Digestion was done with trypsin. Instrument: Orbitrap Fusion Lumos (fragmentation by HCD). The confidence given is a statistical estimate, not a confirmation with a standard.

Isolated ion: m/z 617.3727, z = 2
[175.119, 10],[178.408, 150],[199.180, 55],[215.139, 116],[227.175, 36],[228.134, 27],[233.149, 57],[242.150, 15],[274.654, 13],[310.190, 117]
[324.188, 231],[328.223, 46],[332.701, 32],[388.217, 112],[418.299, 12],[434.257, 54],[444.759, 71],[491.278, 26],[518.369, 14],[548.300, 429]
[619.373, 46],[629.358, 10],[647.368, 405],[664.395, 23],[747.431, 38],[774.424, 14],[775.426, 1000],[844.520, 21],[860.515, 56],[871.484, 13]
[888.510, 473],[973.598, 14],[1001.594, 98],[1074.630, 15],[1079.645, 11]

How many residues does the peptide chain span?
Residue count: 9.

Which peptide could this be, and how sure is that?
  [TMTpro]-EGGVQLLLT (confident)

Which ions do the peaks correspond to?
233.149 (y2) | 434.257 (b1) | 491.278 (b2) | 548.300 (b3) | 647.368 (b4) | 775.426 (b5) | 888.510 (b6) | 1001.594 (b7) | 215.139 (y2-18) | 328.223 (y3-18) | 629.358 (b4-18) | 871.484 (b6-17) | 619.373 (a4) | 747.431 (a5) | 860.515 (a6) | 973.598 (a7) | 199.180 (internal LL-28) | 227.175 (internal LL) | 228.134 (internal VQ) | 242.150 (internal QL)

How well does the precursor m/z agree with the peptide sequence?
Theoretical m/z = 617.3723, thus error = +0.6 ppm.